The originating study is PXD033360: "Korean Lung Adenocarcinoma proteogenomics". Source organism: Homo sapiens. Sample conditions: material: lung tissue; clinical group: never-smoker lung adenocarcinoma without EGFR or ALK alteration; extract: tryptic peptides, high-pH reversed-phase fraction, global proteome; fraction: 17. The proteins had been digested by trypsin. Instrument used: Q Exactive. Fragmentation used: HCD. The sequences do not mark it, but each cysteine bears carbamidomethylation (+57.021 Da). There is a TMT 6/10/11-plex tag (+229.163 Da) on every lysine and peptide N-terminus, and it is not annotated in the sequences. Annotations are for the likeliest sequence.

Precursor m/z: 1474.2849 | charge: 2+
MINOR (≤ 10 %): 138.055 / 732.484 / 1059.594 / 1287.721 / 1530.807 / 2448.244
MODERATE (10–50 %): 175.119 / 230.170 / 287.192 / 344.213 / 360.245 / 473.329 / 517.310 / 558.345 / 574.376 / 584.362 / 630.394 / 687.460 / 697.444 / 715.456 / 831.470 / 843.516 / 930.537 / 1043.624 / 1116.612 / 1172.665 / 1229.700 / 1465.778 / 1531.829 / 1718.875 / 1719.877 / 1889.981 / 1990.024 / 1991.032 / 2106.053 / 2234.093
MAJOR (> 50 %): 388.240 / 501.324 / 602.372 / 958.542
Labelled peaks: b4 = 602.372; b2 = 388.240; b3 = 501.324; b7 = 958.542; b5 = 715.456; whole tag = 230.170; a2 = 360.245; a3 = 473.329; y16 13C = 1719.877; b4-H2O = 584.362; y8 = 831.470; b6 = 843.516; b9 = 1116.612; b1 = 287.192; y1 = 175.119; y11 = 1172.665; parent-NH3++ = 1465.778; y16 = 1718.875; a4 = 574.376; b5-H2O = 697.444; b10 = 1229.700; a5 = 687.460; y19 = 1990.024; y10 = 1043.624; y5 = 517.310; y6 = 630.394; y9 = 930.537; b8 = 1059.594; y14 = 1530.807
Peptide: GTITIQDTGIGMTQEELVSNLGTIAR
Match probability: 99%
PTMs: only the fixed ones; Elemental formula: C122[13C]4H216N33[15N]O44S; Error: +0.6 ppm; Intensity explained: 82%; Bond coverage: 18 of 25; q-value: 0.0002; From protein: Heat shock protein 75 kDa, mitochondrial (TRAP1, Q12931); Position in protein: 152-177; Species: Homo sapiens; Neutral mass: 2946.555 Da; Stretches of unproven order: G11-M12, T13-E15, S19-N20, G22-A25